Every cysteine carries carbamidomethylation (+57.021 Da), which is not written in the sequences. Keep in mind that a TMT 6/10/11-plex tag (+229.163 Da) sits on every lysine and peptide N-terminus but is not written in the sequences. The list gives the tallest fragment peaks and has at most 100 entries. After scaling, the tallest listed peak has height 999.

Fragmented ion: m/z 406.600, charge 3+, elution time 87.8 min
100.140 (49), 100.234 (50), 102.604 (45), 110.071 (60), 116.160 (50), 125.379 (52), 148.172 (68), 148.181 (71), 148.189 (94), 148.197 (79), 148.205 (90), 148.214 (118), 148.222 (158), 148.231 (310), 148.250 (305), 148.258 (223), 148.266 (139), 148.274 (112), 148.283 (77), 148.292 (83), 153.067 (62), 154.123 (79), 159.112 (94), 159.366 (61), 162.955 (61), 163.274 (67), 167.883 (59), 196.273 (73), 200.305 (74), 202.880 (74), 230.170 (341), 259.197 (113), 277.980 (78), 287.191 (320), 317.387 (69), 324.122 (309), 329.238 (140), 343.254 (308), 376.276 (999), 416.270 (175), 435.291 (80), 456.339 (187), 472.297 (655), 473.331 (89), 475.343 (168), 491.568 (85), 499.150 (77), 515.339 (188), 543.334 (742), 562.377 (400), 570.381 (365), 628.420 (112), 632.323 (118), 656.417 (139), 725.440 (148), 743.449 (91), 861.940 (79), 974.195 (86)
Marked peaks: 376.276 = y1; 543.334 = b3; 472.297 = b2; 562.377 = y3; 230.170 = whole tag; 343.254 = b1; 515.339 = a3; 475.343 = y2; 725.440 = b5-18; 656.417 = b4; 628.420 = a4; 743.449 = b5
Candidate: LEALSVK
Match confidence: very strong, 99%
Mods: only the fixed ones; Backbone bonds with an ion: 6 of 6; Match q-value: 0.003

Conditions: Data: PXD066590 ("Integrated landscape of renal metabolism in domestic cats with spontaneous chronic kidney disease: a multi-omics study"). The sample was obtained from Felis catus. Sample conditions: material: kidney medulla. The digest was prepared with trypsin. Recorded on Orbitrap Fusion Lumos.